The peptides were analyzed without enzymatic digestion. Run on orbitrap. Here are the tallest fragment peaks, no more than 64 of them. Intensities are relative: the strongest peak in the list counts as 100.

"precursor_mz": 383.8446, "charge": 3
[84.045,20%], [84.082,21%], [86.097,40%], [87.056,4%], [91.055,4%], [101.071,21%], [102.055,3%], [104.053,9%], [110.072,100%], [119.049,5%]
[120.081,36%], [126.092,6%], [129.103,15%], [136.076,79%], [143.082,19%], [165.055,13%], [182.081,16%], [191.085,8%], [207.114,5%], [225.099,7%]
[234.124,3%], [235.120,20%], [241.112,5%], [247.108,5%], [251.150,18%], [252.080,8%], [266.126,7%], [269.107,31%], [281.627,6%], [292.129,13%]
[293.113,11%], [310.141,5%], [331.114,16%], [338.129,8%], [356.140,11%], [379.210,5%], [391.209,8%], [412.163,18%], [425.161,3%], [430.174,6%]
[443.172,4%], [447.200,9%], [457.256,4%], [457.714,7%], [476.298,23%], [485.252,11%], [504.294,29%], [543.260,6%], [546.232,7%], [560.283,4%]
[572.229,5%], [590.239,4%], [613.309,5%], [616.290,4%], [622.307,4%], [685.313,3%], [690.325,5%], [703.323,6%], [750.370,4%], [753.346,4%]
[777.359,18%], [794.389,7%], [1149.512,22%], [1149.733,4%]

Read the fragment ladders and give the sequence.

The neutral mass is 1148.512 Da for the 3+ precursor at m/z 383.8446.

y ions, from the C-terminus, starting at water plus a proton (19.018):
y1 182.081: +163.063 = Y
y2 310.141: +128.060 = Q
y3 447.200: +137.059 = H
y4 560.283: +113.083 = L/I
y6 794.389: +234.106 = a gap that could be A + Y, or F + S, or H + P
Last y -> MH+ (whole peptide): 355.13 = residues not identified by this step

From the N-terminus, the b series, with one proton (1.007) as its origin:
b? 356.140: +355.133 = residues not identified by this step
b? 443.172: +87.032 = S
b? 590.239: +147.067 = F
b? 703.323: +113.084 = L/I
Whole peptide (MH+, less water) minus the last b ion: 428.19 = residues not identified by this step

That gives <gap 355.133>SFLHQY; these steps do not settle the rest. L stands for leucine or isoleucine, which have the same mass.

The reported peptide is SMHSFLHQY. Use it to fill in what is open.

355.133 Da is SMH, whose residues add up to 355.131.
Total: 1148.507 Da calculated, 1148.512 Da from the precursor.

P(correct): 99%
Assigned peaks: [(182.08, "y1"), (310.14, "y2"), (447.20, "y3"), (560.28, "y4"), (794.39, "y6"), (356.14, "b3"), (443.17, "b4"), (590.24, "b5"), (703.32, "b6"), (292.13, "y2-H2O"), (293.11, "y2-NH3"), (430.17, "y3-NH3"), (543.26, "y4-NH3"), (690.33, "y5-NH3"), (777.36, "y6-NH3"), (457.71, "y7-NH3 2+"), (338.13, "b3-H2O"), (425.16, "b4-H2O"), (572.23, "b5-H2O"), (685.31, "b6-H2O"), (191.09, "a2"), (1149.51, "parent"), (225.10, "int. HS"), (241.11, "int. MH-CO"), (251.15, "int. LH"), (266.13, "int. HQ"), (269.11, "int. MH"), (379.21, "int. LHQ"), (485.25, "int. HSFL"), (84.05, "imm(Q-NH3)"), (86.10, "imm(L/I)"), (101.07, "imm(Q)"), (104.05, "imm(M)"), (110.07, "imm(H)"), (120.08, "imm(F)"), (136.08, "imm(Y)")]